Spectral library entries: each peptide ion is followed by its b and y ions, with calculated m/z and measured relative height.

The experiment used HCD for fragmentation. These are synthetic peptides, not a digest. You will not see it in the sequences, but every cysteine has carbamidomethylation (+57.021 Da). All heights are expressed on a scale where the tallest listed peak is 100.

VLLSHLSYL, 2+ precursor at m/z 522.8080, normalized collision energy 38
{132.102, 100} (y1), {213.160, 57} (b2), {295.165, 23} (y2), {550.335, 16} (b5)
{632.340, 18} (y5), {663.419, 5} (b6), {719.372, 14} (y6), {750.451, 14} (b7)
{832.456, 14} (y7), {945.540, 6} (y8)

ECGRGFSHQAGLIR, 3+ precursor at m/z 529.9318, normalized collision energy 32
{175.119, 22} (y1), {288.203, 9} (y2), {290.081, 2} (b2), {329.206, 2} (y6++)
{397.735, 13} (y7++), {401.287, 4} (y3), {441.251, 3} (y8++), {458.309, 43} (y4)
{466.196, 27} (b8++), {503.203, 1} (b4), {514.785, 1} (y9++), {529.346, 100} (y5)
{560.225, 1} (b5), {565.743, 9} (b10++), {594.254, 9} (b11++), {649.857, 13} (y12++)
{650.796, 4} (b12++), {657.404, 71} (y6), {707.293, 7} (b6), {729.873, 10} (y13++)
{794.325, 28} (b7), {794.463, 3} (y7), {881.495, 2} (y8), {931.384, 22} (b8)
{1085.585, 1} (y10)

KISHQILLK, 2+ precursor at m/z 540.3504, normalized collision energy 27
{147.113, 39} (y1), {242.186, 19} (b2), {260.197, 28} (y2), {297.672, 1} (b5++)
{329.218, 5} (b3), {354.214, 7} (b6++), {373.281, 12} (y3), {376.245, 4} (y6++)
{410.756, 28} (b7++), {419.761, 29} (y7++), {466.277, 4} (b4), {467.298, 24} (b8++)
{476.303, 28} (y8++), {486.365, 7} (y4), {594.336, 5} (b5), {614.424, 11} (y5)
{707.420, 14} (b6), {751.482, 15} (y6), {820.504, 33} (b7), {838.515, 100} (y7)
{933.588, 35} (b8), {951.599, 35} (y8)

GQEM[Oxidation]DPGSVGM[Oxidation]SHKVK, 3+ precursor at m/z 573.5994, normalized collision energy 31
{147.113, 39} (y1), {186.087, 30} (b2), {246.181, 11} (y2), {315.130, 6} (b3)
{374.276, 4} (y3), {401.716, 4} (y7++), {494.766, 4} (y9++), {511.335, 3} (y4)
{523.277, 7} (y10++), {571.803, 100} (y11++), {598.367, 4} (y5), {629.316, 17} (y12++)
{702.834, 14} (y13++), {767.355, 24} (y14++), {802.424, 13} (y7), {901.492, 9} (y8)
{988.524, 3} (y9), {1142.599, 9} (y11)

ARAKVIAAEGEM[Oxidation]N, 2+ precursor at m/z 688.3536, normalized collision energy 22
{133.061, 4} (y1), {228.146, 3} (b2), {280.096, 38} (y2), {409.139, 4} (y3)
{427.278, 12} (b4), {466.160, 24} (y4), {526.346, 20} (b5), {548.809, 22} (b11++)
{595.203, 19} (y5), {622.327, 100} (b12++), {639.430, 40} (b6), {666.240, 24} (y6)
{710.467, 32} (b7), {737.277, 23} (y7), {781.504, 28} (b8), {850.361, 12} (y8)
{910.547, 40} (b9), {949.430, 4} (y9), {967.568, 8} (b10), {1096.611, 26} (b11)
{1148.562, 3} (y11)

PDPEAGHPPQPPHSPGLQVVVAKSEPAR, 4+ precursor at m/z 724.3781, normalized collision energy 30
{175.119, 14} (y1), {213.087, 53} (b2), {310.140, 11} (b3), {343.209, 31} (y3)
{344.193, 13} (y6++), {379.711, 12} (y7++), {429.246, 20} (y8++), {439.182, 12} (b4)
{472.251, 10} (y4), {478.780, 21} (y9++), {482.225, 7} (b14+++), {510.219, 7} (b5)
{513.736, 11} (b10++), {528.314, 7} (y10++), {559.283, 78} (y5), {562.262, 7} (b11++)
{567.241, 8} (b6), {613.964, 16} (b18+++), {623.683, 53} (y18+++), {646.987, 7} (b19+++)
{679.318, 9} (b13++), {687.378, 52} (y6), {698.720, 14} (y20+++), {704.300, 30} (b7)
{722.834, 14} (b14++), {725.922, 39} (y14++), {731.071, 100} (y21+++), {758.416, 75} (y7)
{769.438, 28} (y15++), {776.757, 8} (y22+++), {795.764, 12} (y23+++), {819.443, 17} (y24+++)
{856.413, 8} (b17++), {857.484, 63} (y8), {862.458, 19} (y25+++), {886.494, 18} (y17++)
{894.809, 89} (y26+++), {907.465, 11} (b27+++), {920.442, 18} (b18++), {935.021, 36} (y18++)
{956.552, 25} (y9), {969.977, 23} (b19++), {1019.511, 14} (b20++), {1026.464, 18} (b10)
{1047.576, 10} (y20++), {1096.103, 16} (y21++)